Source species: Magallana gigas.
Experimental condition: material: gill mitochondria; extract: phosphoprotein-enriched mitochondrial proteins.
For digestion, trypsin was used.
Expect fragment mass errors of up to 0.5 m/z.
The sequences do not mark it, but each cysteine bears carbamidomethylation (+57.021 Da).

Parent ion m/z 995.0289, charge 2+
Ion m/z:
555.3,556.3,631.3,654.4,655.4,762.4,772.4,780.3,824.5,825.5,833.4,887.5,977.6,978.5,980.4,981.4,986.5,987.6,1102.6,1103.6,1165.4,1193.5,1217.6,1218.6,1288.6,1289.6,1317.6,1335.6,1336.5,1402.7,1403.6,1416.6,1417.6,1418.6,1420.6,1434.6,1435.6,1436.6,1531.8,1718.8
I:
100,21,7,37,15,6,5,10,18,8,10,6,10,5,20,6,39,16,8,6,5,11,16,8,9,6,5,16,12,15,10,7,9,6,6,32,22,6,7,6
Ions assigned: y5 at 555.3, y6 at 654.4, b13 at 1434.6, b13 iso1 at 1435.6, y5 iso1 at 556.3, y8 at 824.5, y9 at 987.6, y11 at 1217.6, b12 at 1335.6, y6 iso1 at 655.4, y13 at 1402.7, b12 iso1 at 1336.5, y13 iso1 at 1403.6, b13-NH3 at 1417.6, y12 at 1288.6, y8 iso1 at 825.5, y11 iso1 at 1218.6, y10 at 1102.6, b13-H2O at 1416.6, b14 at 1531.8, y10 iso1 at 1103.6, b8 at 887.5, b13-NH3 iso1 at 1418.6, y12 iso1 at 1289.6, b10 at 1165.4, b12-H2O at 1317.6, b7 at 772.4
Call: TPFLQNADDYGIVPGLLR (prob. 0.99)
Mods: none | Molecular formula: C91H141N23O27 | Calculated mass: 1988.0367 Da | Precursor error: +3.3 ppm | Intensity explained: 75% | Backbone bonds with an ion: 9 of 17 | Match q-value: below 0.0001 | Order not fixed by the main ion series: T1-Q5, G11-I12, G15-R18